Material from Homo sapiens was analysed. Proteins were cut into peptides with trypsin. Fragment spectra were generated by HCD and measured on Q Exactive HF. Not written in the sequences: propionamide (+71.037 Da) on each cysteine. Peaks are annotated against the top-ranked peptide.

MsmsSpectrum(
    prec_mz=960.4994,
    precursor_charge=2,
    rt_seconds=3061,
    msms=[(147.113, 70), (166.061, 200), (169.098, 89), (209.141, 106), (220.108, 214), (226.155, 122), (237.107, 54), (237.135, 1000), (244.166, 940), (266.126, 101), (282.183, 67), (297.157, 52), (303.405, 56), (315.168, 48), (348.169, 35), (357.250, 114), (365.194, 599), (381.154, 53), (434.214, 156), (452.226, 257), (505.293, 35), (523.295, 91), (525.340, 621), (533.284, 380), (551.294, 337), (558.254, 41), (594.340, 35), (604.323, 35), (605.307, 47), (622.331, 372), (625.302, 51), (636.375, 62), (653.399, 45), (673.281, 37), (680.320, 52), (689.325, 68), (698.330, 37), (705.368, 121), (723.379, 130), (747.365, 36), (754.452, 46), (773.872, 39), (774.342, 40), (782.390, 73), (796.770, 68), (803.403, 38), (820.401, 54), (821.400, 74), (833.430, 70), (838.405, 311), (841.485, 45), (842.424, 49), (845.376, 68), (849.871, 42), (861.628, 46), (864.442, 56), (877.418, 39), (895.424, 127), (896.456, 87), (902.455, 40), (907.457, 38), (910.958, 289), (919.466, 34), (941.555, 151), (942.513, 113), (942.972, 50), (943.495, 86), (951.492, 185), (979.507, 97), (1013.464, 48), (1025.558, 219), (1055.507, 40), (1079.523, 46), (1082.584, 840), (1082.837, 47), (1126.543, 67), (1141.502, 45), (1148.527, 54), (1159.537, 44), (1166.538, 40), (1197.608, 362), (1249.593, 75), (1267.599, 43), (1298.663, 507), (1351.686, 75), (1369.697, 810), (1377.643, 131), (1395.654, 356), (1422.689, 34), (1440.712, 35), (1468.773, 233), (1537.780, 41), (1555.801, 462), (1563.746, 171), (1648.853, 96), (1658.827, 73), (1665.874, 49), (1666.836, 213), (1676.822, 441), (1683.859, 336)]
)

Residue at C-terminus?
The residue is lysine (K).

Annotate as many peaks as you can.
{"y(1)+": 147.113, "int. PA": 169.098, "a(2)+": 209.141, "y(2)-H2O+": 226.155, "b(2)+": 237.135, "y(2)+": 244.166, "int. HQ": 266.126, "int. PAL": 282.183, "int. QPA": 297.157, "int. QSV": 315.168, "b(3)-NH3+": 348.169, "y(3)+": 357.250, "b(3)+": 365.194, "b(4)-H2O+": 434.214, "b(4)+": 452.226, "a(5)+": 523.295, "y(5)+": 525.340, "b(5)-H2O+": 533.284, "b(5)+": 551.294, "a(6)+": 594.340, "b(6)-H2O+": 604.323, "b(6)-NH3+": 605.307, "b(6)+": 622.331, "b(13)-H2O++": 625.302, "y(6)-NH3+": 636.375, "y(6)+": 653.399, "b(14)-H2O++": 689.325, "b(14)++": 698.330, "b(7)-H2O+": 705.368, "b(7)+": 723.379, "y(7)+": 754.452, "b(8)-H2O+": 820.401, "y(17)-H2O++": 833.430, "b(8)+": 838.405, "y(8)+": 841.485, "y(17)++": 842.424, "b(9)-H2O+": 877.418, "b(9)+": 895.424, "y(18)-NH3++": 902.455, "y(18)++": 910.958, "p-H2O++": 951.492, "y(10)+": 1025.558, "b(11)+": 1079.523, "y(11)+": 1082.584, "b(12)-H2O+": 1148.527, "b(12)+": 1166.538, "y(12)+": 1197.608, "b(13)-H2O+": 1249.593, "b(13)+": 1267.599, "y(13)+": 1298.663, "y(14)-H2O+": 1351.686, "y(14)+": 1369.697, "b(14)-H2O+": 1377.643, "b(14)+": 1395.654, "y(15)+": 1468.773, "y(16)-H2O+": 1537.780, "y(16)+": 1555.801, "b(16)+": 1563.746, "b(17)-H2O+": 1658.827, "y(17)-NH3+": 1666.836, "b(17)+": 1676.822, "y(17)+": 1683.859}

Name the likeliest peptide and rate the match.
VHQSVATDGPSSTQPALPK
Certainty: 99%

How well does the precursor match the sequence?
The m/z calculates to 960.4947, so the error is +4.9 ppm.

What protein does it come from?
NADH dehydrogenase [ubiquinone] iron-sulfur protein 7, mitochondrial (NDUFS7, O75251), residues 30 to 48.